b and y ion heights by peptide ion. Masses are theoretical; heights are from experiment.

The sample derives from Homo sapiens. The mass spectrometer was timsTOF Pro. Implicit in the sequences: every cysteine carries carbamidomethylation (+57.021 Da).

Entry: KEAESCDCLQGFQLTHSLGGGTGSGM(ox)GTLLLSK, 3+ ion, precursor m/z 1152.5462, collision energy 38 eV
mz:895.459 int:100 y19(2+);
mz:844.935 int:65 y18(2+);
mz:234.145 int:57 y2;
mz:1052.975 int:57 b18(2+);
mz:639.758 int:52 b11(2+);
mz:1109.996 int:46 b20(2+);
mz:820.314 int:43 b7;
mz:573.397 int:41 y5;
mz:1442.121 int:35 b28(2+);
mz:1351.689 int:24 y15

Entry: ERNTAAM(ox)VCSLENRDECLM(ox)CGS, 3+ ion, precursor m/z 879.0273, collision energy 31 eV
mz:323.102 int:100 y3;
mz:322.162 int:73 b6(2+);
mz:470.137 int:62 y4;
mz:946.915 int:49 b16(2+);
mz:872.295 int:42 y7;
mz:743.252 int:40 y6;
mz:1156.990 int:31 b19(2+);
mz:1386.508 int:4 y11

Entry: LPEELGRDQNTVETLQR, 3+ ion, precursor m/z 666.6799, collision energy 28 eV
mz:894.448 int:100 y15(2+);
mz:544.788 int:84 y9(2+);
mz:398.222 int:65 b7(2+);
mz:646.352 int:59 y5;
mz:627.310 int:55 b11(2+);
mz:942.974 int:53 y16(2+);
mz:373.214 int:48 y6(2+);
mz:519.764 int:46 b9(2+);
mz:708.863 int:45 y12(2+);
mz:1088.569 int:44 y9;
mz:469.229 int:43 b4;
mz:416.262 int:42 y3;
mz:576.786 int:39 b10(2+);
mz:676.844 int:36 b12(2+);
mz:745.420 int:33 y6;
mz:582.313 int:33 b5;
mz:517.309 int:30 y4;
mz:829.926 int:24 y14(2+)

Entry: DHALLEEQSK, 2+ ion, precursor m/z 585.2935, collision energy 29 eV
mz:491.246 int:100 y4;
mz:253.093 int:98 b2;
mz:917.494 int:95 y8;
mz:620.289 int:79 y5;
mz:846.457 int:75 y7;
mz:437.214 int:68 b4;
mz:550.298 int:49 b5;
mz:234.145 int:49 y2;
mz:324.130 int:46 b3;
mz:362.203 int:44 y3;
mz:733.373 int:42 y6;
mz:679.341 int:27 b6;
mz:936.442 int:25 b8

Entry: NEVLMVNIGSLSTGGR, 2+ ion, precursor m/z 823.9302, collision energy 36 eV
mz:343.161 int:100 b3;
mz:961.506 int:99 y10;
mz:456.245 int:91 b4;
mz:734.379 int:58 y8;
mz:686.354 int:54 b6;
mz:590.326 int:51 y6;
mz:587.286 int:44 b5;
mz:913.481 int:43 b8;
mz:847.463 int:41 y9;
mz:244.093 int:40 b2;
mz:289.162 int:35 y3;
mz:477.242 int:35 y5;
mz:1060.575 int:35 y11;
mz:1191.615 int:31 y12;
mz:1304.699 int:28 y13;
mz:800.397 int:24 b7;
mz:390.210 int:15 y4;
mz:677.358 int:14 y7

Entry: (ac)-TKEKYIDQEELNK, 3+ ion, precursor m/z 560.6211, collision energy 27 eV
mz:653.812 int:100 b10(2+);
mz:640.330 int:83 y10(2+);
mz:767.375 int:81 b12(2+);
mz:768.899 int:81 y12(2+);
mz:710.354 int:74 b11(2+);
mz:316.666 int:59 y5(2+);
mz:261.156 int:56 y2;
mz:524.769 int:55 b8(2+);
mz:494.751 int:53 y8(2+);
mz:589.290 int:48 b9(2+);
mz:988.495 int:39 y8;
mz:632.325 int:29 y5;
mz:374.240 int:19 y3

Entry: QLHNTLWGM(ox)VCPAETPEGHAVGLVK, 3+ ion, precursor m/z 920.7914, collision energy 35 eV
mz:362.229 int:100 y7(2+);
mz:416.287 int:78 y4;
mz:586.392 int:69 y6;
mz:598.798 int:68 b10(2+);
mz:359.265 int:61 y3;
mz:678.813 int:52 b11(2+);
mz:493.252 int:30 b4;
mz:1006.568 int:27 y10;
mz:503.788 int:26 y10(2+);
mz:893.463 int:12 b7;
mz:926.429 int:7 b16(2+)

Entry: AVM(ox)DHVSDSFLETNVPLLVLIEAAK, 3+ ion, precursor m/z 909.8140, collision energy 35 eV
mz:831.377 int:100 b15(2+);
mz:781.843 int:84 b14(2+);
mz:958.393 int:63 b9;
mz:533.847 int:62 y10(2+);
mz:583.381 int:61 y11(2+);
mz:1066.687 int:55 y10;
mz:1042.522 int:53 b19(2+);
mz:743.466 int:46 y7;
mz:674.298 int:45 b12(2+);
mz:1105.462 int:39 b10;
mz:289.187 int:37 y3;
mz:690.927 int:32 y13(2+);
mz:570.234 int:29 b5;
mz:1218.546 int:28 b11;
mz:724.822 int:27 b13(2+);
mz:418.230 int:26 y4;
mz:609.777 int:26 b11(2+);
mz:856.550 int:25 y8;
mz:755.448 int:23 y14(2+);
mz:669.302 int:22 b6;
mz:969.634 int:20 y9;
mz:1448.636 int:17 b13;
mz:1279.798 int:17 y12;
mz:531.314 int:14 y5;
mz:644.398 int:7 y6;
mz:871.361 int:4 b8;
mz:1347.589 int:3 b12

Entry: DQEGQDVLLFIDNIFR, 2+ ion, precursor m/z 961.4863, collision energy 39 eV
mz:322.187 int:100 y2;
mz:772.311 int:76 b7;
mz:924.494 int:73 y7;
mz:673.242 int:71 b6;
mz:244.093 int:68 b2;
mz:549.314 int:63 y4;
mz:998.479 int:62 b9;
mz:1037.578 int:61 y8;
mz:558.215 int:58 b5;
mz:373.135 int:51 b3;
mz:664.341 int:44 y5;
mz:1150.662 int:44 y9;
mz:430.157 int:38 b4;
mz:1364.757 int:38 y11;
mz:777.425 int:27 y6;
mz:885.395 int:27 b8;
mz:1145.547 int:25 b10;
mz:435.271 int:23 y3;
mz:1249.730 int:20 y10;
mz:1258.631 int:18 b11;
mz:1373.658 int:8 b12;
mz:1549.837 int:7 y13

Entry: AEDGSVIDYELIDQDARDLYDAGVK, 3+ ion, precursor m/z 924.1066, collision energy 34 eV
mz:373.135 int:100 b4;
mz:559.236 int:59 b6;
mz:992.487 int:52 y17(2+);
mz:1156.076 int:33 y20(2+);
mz:1106.542 int:30 y19(2+);
mz:910.955 int:29 y16(2+);
mz:789.892 int:29 y14(2+);
mz:1199.040 int:28 b21(2+);
mz:460.167 int:26 b5;
mz:950.410 int:26 b9;
mz:787.347 int:23 b8;
mz:374.240 int:22 y4;
mz:846.434 int:20 y15(2+);
mz:1079.453 int:19 b10;
mz:1050.000 int:17 y18(2+);
mz:1192.537 int:16 b11;
mz:554.293 int:15 y10(2+);
mz:672.320 int:15 b7;
mz:201.087 int:14 b2;
mz:1285.616 int:14 y23(2+);
mz:1199.592 int:11 y21(2+);
mz:733.350 int:7 y13(2+)

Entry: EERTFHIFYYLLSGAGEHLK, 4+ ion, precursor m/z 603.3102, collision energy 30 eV
mz:693.828 int:100 b10(2+);
mz:399.709 int:85 y8(2+);
mz:798.410 int:84 y8;
mz:457.230 int:74 b7(2+);
mz:530.764 int:74 b8(2+);
mz:583.320 int:70 y5;
mz:612.296 int:69 b9(2+);
mz:526.298 int:66 y4;
mz:711.378 int:56 y7;
mz:914.457 int:51 b15(2+);
mz:456.251 int:38 y9(2+);
mz:654.357 int:38 y6;
mz:850.428 int:37 b13(2+);
mz:942.968 int:27 b16(2+);
mz:663.310 int:21 b5;
mz:911.495 int:16 y9;
mz:913.453 int:14 b7;
mz:800.369 int:12 b6